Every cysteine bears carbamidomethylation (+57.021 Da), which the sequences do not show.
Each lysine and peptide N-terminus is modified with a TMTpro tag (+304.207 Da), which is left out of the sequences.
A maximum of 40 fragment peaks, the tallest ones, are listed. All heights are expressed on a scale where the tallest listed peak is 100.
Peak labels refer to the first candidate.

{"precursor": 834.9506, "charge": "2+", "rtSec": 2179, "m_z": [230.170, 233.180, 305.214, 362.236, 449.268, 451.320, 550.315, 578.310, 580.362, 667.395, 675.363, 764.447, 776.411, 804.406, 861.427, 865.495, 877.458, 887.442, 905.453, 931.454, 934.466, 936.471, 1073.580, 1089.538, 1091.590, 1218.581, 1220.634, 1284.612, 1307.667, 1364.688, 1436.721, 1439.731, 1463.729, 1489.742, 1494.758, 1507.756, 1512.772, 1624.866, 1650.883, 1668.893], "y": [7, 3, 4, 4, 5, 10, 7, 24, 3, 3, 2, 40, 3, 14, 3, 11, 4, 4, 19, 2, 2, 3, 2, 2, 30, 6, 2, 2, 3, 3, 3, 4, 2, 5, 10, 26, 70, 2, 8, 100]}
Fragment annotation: 451.320 y1; 580.362 y2; 667.395 y3; 764.447 y4; 865.495 y5; 1091.590 y7; 1220.634 y8; 1307.667 y9; 362.236 b1; 449.268 b2; 578.310 b3; 675.363 b4; 804.406 b5; 905.453 b6; 1089.538 b8; 1218.581 b9; 1073.580 y7-H2O; 887.442 b6-H2O; 550.315 a3; 776.411 a5; 877.458 a6; 1668.893 precursor; 305.214 whole tag
Putative IDs:
1. GSEPETPSEK: 99%
Modified residues: only the fixed ones
Formula: C59[13C]14H119N13[15N]4O26
Monoisotopic mass: 1667.8863 Da
Measured neutral mass: 1667.887 Da

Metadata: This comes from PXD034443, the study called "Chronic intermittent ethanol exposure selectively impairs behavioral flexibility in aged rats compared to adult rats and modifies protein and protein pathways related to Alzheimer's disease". The sample originates from Rattus norvegicus. Sample conditions: material: hippocampus; time: young adult (8 weeks old at start); tmt mix: ethanol gavage and water gavage rats; fraction: 12. The proteins underwent trypsin digestion. Spectrometer: Q Exactive HF.